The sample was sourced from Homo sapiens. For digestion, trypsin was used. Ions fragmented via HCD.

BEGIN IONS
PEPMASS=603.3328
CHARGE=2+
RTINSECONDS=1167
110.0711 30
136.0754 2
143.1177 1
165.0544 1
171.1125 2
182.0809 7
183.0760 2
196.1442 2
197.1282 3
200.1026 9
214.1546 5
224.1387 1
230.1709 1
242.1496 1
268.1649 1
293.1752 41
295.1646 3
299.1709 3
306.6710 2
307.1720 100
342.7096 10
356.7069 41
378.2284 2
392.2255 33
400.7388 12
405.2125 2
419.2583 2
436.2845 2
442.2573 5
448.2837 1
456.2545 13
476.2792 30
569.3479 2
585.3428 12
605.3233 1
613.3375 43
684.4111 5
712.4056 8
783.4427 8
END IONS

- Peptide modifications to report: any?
  Yes, namely a TMTpro tag on the N-terminus.

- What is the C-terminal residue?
  Tyrosine, written Y.

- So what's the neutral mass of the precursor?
  Result 1204.651 Da; calc: (m/z − 1.00728) × 2.

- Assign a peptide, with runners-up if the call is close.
  [TMTpro]-GGGHVAQIY
Probability: 0.99

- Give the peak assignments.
  110.0711 = imm(H); 136.0754 = imm(Y); 143.1177 = int. VA-CO; 171.1125 = int. VA; 182.0809 = y1; 200.1026 = int. AQ; 214.1546 = int. QI-CO; 242.1496 = int. QI; 295.1646 = y2; 299.1709 = int. VAQ; 307.1720 = b4²⁺; 356.7069 = b5²⁺; 392.2255 = b6²⁺; 405.2125 = y3-H2O; 419.2583 = b2; 448.2837 = a3; 456.2545 = b7²⁺; 476.2792 = b3; 585.3428 = a4; 613.3375 = b4; 684.4111 = a5; 712.4056 = b5; 783.4427 = b6